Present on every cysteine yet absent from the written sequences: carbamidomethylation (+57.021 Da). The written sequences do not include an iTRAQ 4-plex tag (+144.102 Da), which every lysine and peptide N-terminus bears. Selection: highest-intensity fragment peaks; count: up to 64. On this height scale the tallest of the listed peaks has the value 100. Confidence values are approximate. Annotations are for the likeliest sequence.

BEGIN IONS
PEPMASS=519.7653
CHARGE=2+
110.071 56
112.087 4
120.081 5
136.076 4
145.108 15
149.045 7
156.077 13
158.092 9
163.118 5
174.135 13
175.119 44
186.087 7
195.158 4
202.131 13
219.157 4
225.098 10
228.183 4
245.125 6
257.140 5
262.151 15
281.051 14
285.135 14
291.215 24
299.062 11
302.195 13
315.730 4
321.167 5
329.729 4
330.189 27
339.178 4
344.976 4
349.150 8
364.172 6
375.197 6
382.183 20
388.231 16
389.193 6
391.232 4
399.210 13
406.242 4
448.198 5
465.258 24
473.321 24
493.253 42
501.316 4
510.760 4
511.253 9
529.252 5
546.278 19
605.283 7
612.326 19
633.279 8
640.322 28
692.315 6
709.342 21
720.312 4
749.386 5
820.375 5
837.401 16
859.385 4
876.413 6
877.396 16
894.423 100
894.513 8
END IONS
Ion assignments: y1 = 175.119; y2 = 262.151; y3 = 399.210; y4 = 546.278; y5 = 709.342; y6 = 837.401; b1 = 202.131; b2 = 330.189; b3 = 493.253; b4 = 640.322; b5++ = 389.193; y1-NH3 = 158.092; y2-NH3 = 245.125; y3-NH3 = 382.183; y4-NH3 = 529.252; y5-NH3 = 692.315; y6-NH3 = 820.375; a1 = 174.135; a2 = 302.195; a3 = 465.258; a4 = 612.326; precursor-H2O++ = 510.760; precursor-NH3++ = 511.253; internal HS = 225.098; internal FH-CO = 257.140; internal FH = 285.135; internal YFH = 448.198; imm. H = 110.071; imm. R-NH3 = 112.087; imm. F = 120.081; imm. Y = 136.076; cleaved tag = 145.108
Proposed peptide: GQYFHSR
Estimated confidence: firm, 99%
Mods: only the fixed ones
Chemical formula: C44[13C]3H67N14[15N]O12
Calculated mass: 1037.5165 Da
Share of listed intensity explained: 59%
Backbone bonds with an ion: 6 of 6
Protein: Dimethylaniline monooxygenase [N-oxide-forming] 2 (Fmo2, Q8K2I3)
Observed mass: 1037.516 Da
Order not shown by the fragments: none

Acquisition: Source organism: Mus musculus. The sample: material: sperm; itraq mix: Cmtm4 knockout and wild type. Protease used: trypsin. MS used: Q Exactive.